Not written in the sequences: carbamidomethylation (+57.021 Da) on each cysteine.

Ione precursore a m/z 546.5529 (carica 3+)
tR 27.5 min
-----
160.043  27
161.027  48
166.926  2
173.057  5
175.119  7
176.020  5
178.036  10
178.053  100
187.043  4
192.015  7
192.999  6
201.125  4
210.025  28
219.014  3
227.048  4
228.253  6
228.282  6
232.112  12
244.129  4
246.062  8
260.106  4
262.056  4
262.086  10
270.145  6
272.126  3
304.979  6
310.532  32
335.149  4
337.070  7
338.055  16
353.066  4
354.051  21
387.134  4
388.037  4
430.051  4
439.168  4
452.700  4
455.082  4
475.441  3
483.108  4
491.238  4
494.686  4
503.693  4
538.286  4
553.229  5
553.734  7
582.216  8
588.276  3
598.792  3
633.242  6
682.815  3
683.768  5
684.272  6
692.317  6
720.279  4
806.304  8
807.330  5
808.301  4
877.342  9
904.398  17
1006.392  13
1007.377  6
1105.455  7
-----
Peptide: DGVTCVEASHCSCR
Match confidence: 99%
Calculated mass: 1636.6392 Da | Precursor error: -1.4 ppm | Intensity explained: 19% | Bond coverage: 10 of 13 | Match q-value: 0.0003 | Protein: Hemocytin (DBV15_02165, A0A4S2JUD3) | Residues: 6225-6238 | Residues the ladder does not order: D1-G2, S9-H10, C11-S12
Annotation: 173.06 -> b2, 175.12 -> y1, 244.13 -> a3, 272.13 -> b3, 335.15 -> y2, 439.17 -> y7^2+, 494.69 -> y8-H2O^2+, 503.69 -> y8^2+, 553.23 -> y9^2+, 553.73 -> y9^2+ 13C, 582.22 -> y4, 633.24 -> y10^2+, 683.77 -> y11^2+, 684.27 -> y11^2+ 13C, 806.30 -> y6, 877.34 -> y7, 1006.39 -> y8, 1105.46 -> y9

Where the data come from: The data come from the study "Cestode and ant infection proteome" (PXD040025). This sample is of Temnothorax nylanderi origin. Peptides were generated by digestion with trypsin. MS2 spectra: HCD, acquired on Q Exactive HF.